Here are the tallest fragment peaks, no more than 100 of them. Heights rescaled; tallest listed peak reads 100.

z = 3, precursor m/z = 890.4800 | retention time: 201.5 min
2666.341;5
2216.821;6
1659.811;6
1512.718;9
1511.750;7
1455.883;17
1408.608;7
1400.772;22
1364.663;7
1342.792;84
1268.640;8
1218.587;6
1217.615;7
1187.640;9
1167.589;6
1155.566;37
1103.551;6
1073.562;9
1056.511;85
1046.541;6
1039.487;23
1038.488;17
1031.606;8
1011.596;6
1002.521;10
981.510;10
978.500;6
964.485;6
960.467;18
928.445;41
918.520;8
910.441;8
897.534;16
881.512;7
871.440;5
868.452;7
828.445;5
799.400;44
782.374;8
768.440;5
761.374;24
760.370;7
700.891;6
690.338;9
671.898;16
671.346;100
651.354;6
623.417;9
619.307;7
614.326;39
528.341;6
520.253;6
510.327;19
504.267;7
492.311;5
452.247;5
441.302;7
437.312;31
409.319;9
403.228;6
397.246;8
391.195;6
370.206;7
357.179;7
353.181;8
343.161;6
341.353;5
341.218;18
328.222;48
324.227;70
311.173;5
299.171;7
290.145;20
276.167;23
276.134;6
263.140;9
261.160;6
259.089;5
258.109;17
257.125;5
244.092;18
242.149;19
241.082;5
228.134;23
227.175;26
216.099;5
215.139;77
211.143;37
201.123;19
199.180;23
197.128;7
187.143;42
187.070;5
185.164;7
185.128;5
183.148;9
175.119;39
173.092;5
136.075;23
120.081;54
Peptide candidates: {"TLILSLQQLFNELVQEQGPNLDR selected as M+1": "90%"}
Molecular formula: C118H194N32O38
Theoretical neutral mass: 2667.4232 Da
Protein's organism: Homo sapiens
Order taken from the database: T1-L2, L6-Q8, L9-F10, N11-E12, P19-N20
Peaks accounted for:
m/z 120.081: imm. F
m/z 175.119: y1
m/z 187.143: a2
m/z 197.128: b2-H2O
m/z 199.180: internal-LI-CO
m/z 201.123: internal-LS
m/z 215.139: b2
m/z 216.099: internal-NE-CO
m/z 227.175: internal-LI
m/z 228.134: internal-VQ
m/z 242.149: internal-LQ
m/z 244.092: internal-NE
m/z 257.125: internal-QQ
m/z 258.109: internal-QE
m/z 261.160: internal-LF
m/z 290.145: y2
m/z 328.222: b3
m/z 341.218: internal-LVQ
m/z 343.161: internal-NLD
m/z 357.179: internal-NEL
m/z 370.206: internal-LQQ
m/z 391.195: y7-H2O(2+)
m/z 403.228: y3
m/z 441.302: b4
m/z 510.327: b5-H2O
m/z 528.341: b5
m/z 614.326: y5
m/z 623.417: b6-H2O
m/z 671.346: y6
m/z 690.338: y12-H2O(2+)
m/z 782.374: y7-NH3
m/z 799.400: y7
m/z 897.534: b8
m/z 910.441: y8-H2O
m/z 928.445: y8
m/z 1038.488: y9-H2O
m/z 1039.487: y9-NH3
m/z 1056.511: y9
m/z 1155.566: y10
m/z 1268.640: y11
m/z 1400.772: b12
m/z 1511.750: y13

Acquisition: This sample is of Homo sapiens origin. The study compares protein turnover and steady-state protein levels between the diploid RPE-1 cell line and a trisomic derivative. Fully SILAC-labelled cells were pulsed with azidohomoalanine (AHA) and chased for several time points, and steady-state levels were compared by standard SILAC mixing of the two cell lines. Conditions of this sample: material: cells. Peptides were produced with trypsin as the protease. These are HCD spectra.